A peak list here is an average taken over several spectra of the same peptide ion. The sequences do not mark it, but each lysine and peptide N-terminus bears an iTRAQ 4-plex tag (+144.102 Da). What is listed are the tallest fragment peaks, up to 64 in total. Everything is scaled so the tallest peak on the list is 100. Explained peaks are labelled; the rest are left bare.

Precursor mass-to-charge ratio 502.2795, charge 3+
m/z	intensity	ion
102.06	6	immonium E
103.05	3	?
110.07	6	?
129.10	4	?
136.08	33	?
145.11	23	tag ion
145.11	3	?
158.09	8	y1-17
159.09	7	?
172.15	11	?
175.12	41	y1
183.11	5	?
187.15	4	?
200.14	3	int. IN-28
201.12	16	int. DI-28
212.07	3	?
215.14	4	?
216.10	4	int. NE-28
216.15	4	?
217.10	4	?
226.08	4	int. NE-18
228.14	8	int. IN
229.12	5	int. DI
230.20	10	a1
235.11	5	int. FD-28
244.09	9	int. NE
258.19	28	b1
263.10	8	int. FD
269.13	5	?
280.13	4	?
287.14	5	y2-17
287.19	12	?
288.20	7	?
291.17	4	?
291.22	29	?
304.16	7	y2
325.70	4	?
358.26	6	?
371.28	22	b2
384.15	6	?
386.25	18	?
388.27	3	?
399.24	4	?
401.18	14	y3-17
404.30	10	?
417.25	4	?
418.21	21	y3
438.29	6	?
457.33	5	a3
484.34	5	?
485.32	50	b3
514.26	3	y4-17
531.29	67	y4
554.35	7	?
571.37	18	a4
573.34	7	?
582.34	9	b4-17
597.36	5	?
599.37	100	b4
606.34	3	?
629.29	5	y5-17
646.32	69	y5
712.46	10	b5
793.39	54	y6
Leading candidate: IINNLFDINER
Posterior probability: 99%
Close rivals: -
Molecular formula: C64[13C]3H109N18[15N]O20
Calculated monoisotopic mass: 1503.8167 Da
Bonds covered: 10 of 10
Residues the ladder does not order: none

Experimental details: Source species: Plasmodium falciparum. Fragmentation type: HCD.